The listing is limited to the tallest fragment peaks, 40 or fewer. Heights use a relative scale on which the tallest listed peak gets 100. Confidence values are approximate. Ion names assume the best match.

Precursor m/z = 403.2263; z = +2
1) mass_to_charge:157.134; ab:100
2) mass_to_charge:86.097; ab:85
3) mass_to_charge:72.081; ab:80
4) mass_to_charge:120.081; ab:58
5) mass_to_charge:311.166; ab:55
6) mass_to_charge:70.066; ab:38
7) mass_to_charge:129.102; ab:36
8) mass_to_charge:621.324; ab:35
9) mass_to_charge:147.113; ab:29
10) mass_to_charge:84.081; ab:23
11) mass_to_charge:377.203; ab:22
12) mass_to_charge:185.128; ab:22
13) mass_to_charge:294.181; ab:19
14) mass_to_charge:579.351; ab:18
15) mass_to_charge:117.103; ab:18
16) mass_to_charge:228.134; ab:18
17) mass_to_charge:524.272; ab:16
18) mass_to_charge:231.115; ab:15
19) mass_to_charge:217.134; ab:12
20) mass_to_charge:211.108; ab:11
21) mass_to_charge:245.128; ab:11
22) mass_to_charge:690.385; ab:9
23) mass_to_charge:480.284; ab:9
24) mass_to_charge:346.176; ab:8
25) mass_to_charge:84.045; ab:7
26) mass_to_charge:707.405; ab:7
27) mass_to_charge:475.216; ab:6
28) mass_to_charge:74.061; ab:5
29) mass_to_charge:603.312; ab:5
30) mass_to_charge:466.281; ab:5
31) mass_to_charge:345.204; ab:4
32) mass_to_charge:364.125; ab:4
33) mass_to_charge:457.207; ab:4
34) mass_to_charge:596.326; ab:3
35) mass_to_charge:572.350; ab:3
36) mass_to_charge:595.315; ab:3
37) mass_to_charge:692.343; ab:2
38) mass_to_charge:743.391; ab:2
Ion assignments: 147.113 is y1, 377.203 is y3, 524.272 is y4, 621.324 is y5, 311.166 is y5++, 185.128 is b2, 129.102 is y1-H2O, 603.312 is y5-H2O, 157.134 is a2, 217.134 is PF-CO internal, 245.128 is PF internal, 346.176 is PFT internal, 475.216 is PFTE internal, 70.066 is Imm-P, 74.061 is Imm-T, 84.045 is Imm-E-H2O, 84.081 is Imm-K-NH3, 86.097 is Imm-L/I, 120.081 is Imm-F
Assignment: ALPFTEK
Probability correct: 90%
Could also be: none
Modified residues: none
Molecular formula: C38H60N8O11
Theoretical neutral mass: 804.4382 Da
Mass error: -0.1 ppm
Share of listed intensity explained: 71%
Backbone bonds with an ion: 4 of 6
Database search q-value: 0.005
Protein match: Mitotic deacetylase associated SANT domain protein (Mideas, E9Q2I4)
Protein positions: 1007-1013
Protein's organism: Mus musculus
Measured neutral mass: 804.438 Da

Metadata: The sample was prepared from Mus musculus. Proteins were digested with trypsin. Spectra were recorded on Q Exactive HF-X using HCD fragmentation.